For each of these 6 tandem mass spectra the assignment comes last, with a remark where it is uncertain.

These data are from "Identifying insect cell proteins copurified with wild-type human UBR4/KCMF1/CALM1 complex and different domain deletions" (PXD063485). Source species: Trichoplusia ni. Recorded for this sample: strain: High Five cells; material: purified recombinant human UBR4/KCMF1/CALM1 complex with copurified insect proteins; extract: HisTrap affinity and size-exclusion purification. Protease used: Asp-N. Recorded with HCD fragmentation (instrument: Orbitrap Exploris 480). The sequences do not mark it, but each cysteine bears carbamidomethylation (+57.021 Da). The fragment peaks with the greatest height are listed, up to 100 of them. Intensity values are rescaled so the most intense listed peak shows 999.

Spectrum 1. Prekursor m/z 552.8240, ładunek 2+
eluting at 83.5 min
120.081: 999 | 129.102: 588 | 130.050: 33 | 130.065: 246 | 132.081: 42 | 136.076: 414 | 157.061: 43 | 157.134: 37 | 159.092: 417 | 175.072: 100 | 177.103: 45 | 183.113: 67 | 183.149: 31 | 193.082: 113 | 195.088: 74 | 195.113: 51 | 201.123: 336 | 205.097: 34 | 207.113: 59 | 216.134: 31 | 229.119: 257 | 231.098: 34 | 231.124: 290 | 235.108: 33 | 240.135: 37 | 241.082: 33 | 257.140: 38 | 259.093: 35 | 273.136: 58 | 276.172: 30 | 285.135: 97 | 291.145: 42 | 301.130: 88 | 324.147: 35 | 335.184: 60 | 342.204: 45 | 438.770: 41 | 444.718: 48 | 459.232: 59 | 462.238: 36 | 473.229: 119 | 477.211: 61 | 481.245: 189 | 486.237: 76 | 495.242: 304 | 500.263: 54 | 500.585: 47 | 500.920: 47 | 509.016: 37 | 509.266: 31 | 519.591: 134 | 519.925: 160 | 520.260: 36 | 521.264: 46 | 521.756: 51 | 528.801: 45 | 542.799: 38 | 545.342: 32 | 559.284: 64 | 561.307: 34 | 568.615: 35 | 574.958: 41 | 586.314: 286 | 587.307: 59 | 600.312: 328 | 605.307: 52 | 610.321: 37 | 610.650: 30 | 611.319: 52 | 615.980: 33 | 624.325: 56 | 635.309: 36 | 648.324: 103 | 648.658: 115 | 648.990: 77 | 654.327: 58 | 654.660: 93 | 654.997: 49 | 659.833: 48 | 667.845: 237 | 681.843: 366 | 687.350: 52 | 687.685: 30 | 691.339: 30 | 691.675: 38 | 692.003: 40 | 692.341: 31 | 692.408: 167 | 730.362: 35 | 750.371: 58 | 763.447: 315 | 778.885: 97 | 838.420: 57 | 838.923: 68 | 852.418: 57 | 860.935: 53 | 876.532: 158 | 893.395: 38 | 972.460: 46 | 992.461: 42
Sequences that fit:
* DLLAFERKL, probability 90%
Precursor error: -0.4 ppm
Intensity explained: 23%
Protein match: Brahma-associated protein of 60 kDa isoform X1 (LOC113508807, A0A7E5X4V9)
Location: 188-196
Species: Trichoplusia ni
Observed mass: 1103.633 Da
Fragment matches: [(120.081, "Imm-F"), (201.123, "a2"), (763.447, "y6"), (229.119, "b2"), (692.408, "y5"), (876.532, "y7"), (342.204, "b3"), (438.770, "y7++"), (545.342, "y4")]

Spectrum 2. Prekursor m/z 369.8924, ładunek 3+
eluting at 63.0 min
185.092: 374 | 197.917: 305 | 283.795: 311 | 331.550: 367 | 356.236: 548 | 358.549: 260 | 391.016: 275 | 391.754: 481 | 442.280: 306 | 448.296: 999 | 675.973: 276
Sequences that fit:
* DPAILRPGRL, probability 25%
* DPALIRPGRI, probability 25%
* DPALLRPGRL, probability 25%
* DPALLRPGRI, probability 10%
Observed mass: 1106.655 Da
Fragment matches for the first candidate: [(448.296, "y8++"), (356.236, "y6++"), (185.092, "a2"), (331.550, "y9+++"), (442.280, "y4")]

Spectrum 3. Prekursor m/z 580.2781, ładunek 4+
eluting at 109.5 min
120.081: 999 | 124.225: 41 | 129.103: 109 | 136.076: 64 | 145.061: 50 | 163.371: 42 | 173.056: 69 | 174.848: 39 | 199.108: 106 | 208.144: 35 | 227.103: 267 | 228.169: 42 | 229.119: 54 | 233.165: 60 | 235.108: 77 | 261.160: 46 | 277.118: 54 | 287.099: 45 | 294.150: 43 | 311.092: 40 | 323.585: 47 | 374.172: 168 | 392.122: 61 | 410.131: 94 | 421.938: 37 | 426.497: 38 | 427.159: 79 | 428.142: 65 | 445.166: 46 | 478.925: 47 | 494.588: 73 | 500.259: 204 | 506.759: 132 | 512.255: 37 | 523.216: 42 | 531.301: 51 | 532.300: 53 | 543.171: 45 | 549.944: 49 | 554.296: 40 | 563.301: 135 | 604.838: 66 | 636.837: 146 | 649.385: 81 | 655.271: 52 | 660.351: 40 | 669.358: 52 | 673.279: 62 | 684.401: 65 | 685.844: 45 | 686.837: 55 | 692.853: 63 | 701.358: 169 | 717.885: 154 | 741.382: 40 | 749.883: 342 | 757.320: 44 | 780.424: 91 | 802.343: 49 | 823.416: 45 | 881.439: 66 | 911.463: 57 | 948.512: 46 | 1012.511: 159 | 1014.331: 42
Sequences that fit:
* DGNGTIDFPEFLTMMARKM(+15.99)K, probability 98%
Precursor error: -3.1 ppm
Intensity explained: 75%
Protein match: Calmodulin isoform X1 (LOC113505800, A0A7E5WVW2)
Location: 63-82
Species: Trichoplusia ni
Observed mass: 2317.083 Da
Fragment matches: [(120.081, "Imm-F"), (749.883, "y12++"), (227.103, "int PE"), (500.259, "y12+++"), (701.358, "y11++"), (374.172, "int FPE"), (1012.511, "y8"), (717.885, "y12-CH4SO++"), (636.837, "y10++"), (563.301, "y9++"), (506.759, "y8++"), (129.103, "y1-H2O"), (199.108, "int PE-CO"), (780.424, "y6"), (649.385, "y5"), (427.159, "b5-H2O"), (173.056, "b2"), (604.838, "y10-CH4SO++"), (428.142, "b5-NH3"), (673.279, "b7"), (233.165, "int FL-CO"), (911.463, "y7"), (277.118, "int EF"), (229.119, "int ID"), (669.358, "y11-CH4SO++"), (655.271, "b7-H2O"), (531.301, "y9-CH4SO++"), (145.061, "a2"), (802.343, "b8-H2O"), (445.166, "b5"), (261.160, "int FL"), (948.512, "y8-CH4SO"), (823.416, "y13++"), (287.099, "b3"), (294.150, "y2"), (554.296, "y9-H2O++")]

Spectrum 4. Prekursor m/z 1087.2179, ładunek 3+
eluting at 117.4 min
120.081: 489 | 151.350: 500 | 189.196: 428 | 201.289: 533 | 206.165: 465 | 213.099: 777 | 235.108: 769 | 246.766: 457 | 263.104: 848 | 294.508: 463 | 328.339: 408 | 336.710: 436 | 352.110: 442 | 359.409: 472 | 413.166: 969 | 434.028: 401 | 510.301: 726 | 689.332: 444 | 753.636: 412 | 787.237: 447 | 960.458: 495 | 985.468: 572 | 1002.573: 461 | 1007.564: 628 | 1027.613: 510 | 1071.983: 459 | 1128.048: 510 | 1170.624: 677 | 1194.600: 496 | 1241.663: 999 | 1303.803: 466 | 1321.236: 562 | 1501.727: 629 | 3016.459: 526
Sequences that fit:
* DFFNGKELNKSINPDEAVAYGAAVQAAILHG, probability 60%
Observed mass: 3258.632 Da
Fragment matches: [(1241.663, "y13"), (413.166, "int PDEA"), (263.104, "b2"), (213.099, "y2"), (235.108, "a2"), (510.301, "y5"), (1170.624, "y12"), (1007.564, "y11"), (960.458, "b17++"), (120.081, "Imm-F")]

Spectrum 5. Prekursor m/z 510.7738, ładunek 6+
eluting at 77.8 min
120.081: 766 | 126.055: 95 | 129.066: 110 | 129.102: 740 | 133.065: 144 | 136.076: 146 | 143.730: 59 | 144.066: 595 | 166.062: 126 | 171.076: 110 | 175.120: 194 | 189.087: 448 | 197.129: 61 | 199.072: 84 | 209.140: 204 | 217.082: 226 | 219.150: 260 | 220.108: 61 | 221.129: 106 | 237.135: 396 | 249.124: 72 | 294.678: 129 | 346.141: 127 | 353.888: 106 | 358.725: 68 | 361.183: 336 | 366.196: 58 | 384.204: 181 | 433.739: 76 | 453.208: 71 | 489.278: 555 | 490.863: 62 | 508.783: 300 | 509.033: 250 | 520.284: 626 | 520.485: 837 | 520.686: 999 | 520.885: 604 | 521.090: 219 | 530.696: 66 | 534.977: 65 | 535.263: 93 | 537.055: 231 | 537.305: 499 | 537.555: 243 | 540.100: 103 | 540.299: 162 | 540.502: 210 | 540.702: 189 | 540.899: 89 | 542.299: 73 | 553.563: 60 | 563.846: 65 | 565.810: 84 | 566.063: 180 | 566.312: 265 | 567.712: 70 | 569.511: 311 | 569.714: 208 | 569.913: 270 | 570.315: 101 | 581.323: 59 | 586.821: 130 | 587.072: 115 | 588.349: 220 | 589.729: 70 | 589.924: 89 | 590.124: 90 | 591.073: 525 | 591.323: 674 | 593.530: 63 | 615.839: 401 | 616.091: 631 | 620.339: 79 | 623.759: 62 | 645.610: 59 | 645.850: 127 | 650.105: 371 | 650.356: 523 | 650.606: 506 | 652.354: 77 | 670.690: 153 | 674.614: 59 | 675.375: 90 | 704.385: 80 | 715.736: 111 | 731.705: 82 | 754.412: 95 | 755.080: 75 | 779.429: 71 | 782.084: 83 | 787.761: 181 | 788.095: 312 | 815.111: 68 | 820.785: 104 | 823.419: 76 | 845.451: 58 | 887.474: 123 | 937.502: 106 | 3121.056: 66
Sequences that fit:
* DTFVHVTDLSGRETIARVTGGMKVKADR, probability 90%
Precursor error: +0.3 ppm
Intensity explained: 19%
Protein match: 40S ribosomal protein S14 (LOC113500782, A0A7E5WBC0)
Location: 39-66
Species: Trichoplusia ni
Observed mass: 3058.599 Da
Fragment matches: [(120.081, "Imm-F"), (489.278, "y4"), (189.087, "a2"), (361.183, "y3"), (788.095, "y22+++ isotope"), (217.082, "b2"), (588.349, "y5"), (175.120, "y1"), (787.761, "y22+++"), (294.678, "y5++"), (346.141, "b3-H2O"), (887.474, "y8-NH3"), (715.736, "y20+++"), (820.785, "y23+++"), (199.072, "b2-H2O"), (358.725, "y6++"), (534.977, "y15+++"), (581.323, "y11++")]

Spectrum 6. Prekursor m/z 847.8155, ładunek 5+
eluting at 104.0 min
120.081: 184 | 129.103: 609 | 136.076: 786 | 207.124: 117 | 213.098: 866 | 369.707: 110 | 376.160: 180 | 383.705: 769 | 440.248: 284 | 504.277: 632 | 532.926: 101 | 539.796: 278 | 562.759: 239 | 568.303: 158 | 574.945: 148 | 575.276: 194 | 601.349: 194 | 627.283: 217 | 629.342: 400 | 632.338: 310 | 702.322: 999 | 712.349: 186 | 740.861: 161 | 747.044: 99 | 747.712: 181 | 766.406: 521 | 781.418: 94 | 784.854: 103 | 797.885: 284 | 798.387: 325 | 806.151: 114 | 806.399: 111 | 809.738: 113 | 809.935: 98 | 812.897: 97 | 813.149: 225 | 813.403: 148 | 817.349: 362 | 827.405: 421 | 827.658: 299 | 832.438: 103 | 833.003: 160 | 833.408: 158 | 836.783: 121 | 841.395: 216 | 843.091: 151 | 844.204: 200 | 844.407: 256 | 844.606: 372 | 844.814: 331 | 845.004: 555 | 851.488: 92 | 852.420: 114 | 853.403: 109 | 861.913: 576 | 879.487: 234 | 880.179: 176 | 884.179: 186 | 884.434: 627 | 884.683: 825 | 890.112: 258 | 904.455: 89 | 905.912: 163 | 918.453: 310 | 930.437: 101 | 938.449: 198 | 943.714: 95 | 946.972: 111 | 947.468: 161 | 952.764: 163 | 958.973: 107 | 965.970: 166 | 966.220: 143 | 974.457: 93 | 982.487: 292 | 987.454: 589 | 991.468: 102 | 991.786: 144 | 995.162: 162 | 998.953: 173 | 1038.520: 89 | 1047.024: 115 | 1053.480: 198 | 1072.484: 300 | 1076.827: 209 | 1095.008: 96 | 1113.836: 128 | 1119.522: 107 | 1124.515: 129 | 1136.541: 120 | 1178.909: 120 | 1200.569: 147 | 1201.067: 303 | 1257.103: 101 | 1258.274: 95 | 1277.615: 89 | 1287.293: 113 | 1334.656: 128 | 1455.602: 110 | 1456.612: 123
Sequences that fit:
* MREIVHLQAGQCGNQIGAKFWEIISDEHGIDPTGAYHG, probability 45%
* MREIVHIQAGQCGNQIGAKFWEIISDEHGIDPTGAYHG, probability 45%
Observed mass: 4234.041 Da
Fragment matches for the first candidate: [(702.322, "y7"), (213.098, "y2"), (136.076, "Imm-Y"), (383.705, "b6++"), (504.277, "b8++"), (987.454, "y10"), (861.913, "b15++"), (766.406, "b6"), (629.342, "b5"), (844.606, "prec-NH3^5 isotope"), (817.349, "y8"), (844.814, "prec-NH3^5 2nd isotope"), (798.387, "b14++ isotope"), (632.338, "b11++"), (918.453, "b16++"), (1201.067, "y22++ isotope"), (1072.484, "y19++"), (982.487, "b18++"), (440.248, "b7++"), (797.885, "b14++"), (539.796, "b9++"), (844.407, "prec-NH3^5"), (562.759, "y11++"), (879.487, "b7"), (627.283, "y12++"), (841.395, "y16++"), (1076.827, "y30+++"), (844.204, "prec-H2O^5"), (938.449, "b17-NH3++"), (601.349, "a5"), (575.276, "b15+++ isotope"), (712.349, "b12++"), (120.081, "Imm-F"), (376.160, "y3"), (998.953, "y18++"), (905.912, "y17++"), (740.861, "b13++"), (947.468, "b17++ isotope"), (568.303, "b10++"), (574.945, "b15+++"), (1200.569, "y22++"), (1124.515, "y11"), (1456.612, "y14 isotope"), (1136.541, "y20++"), (1287.293, "b35+++"), (946.972, "b17++"), (1455.602, "y14"), (853.403, "b15-NH3++"), (1119.522, "y31+++"), (784.854, "y15++"), (991.468, "y27+++"), (1257.103, "y23++"), (930.437, "y9"), (747.044, "b20+++"), (851.488, "a7"), (1277.615, "b22++")]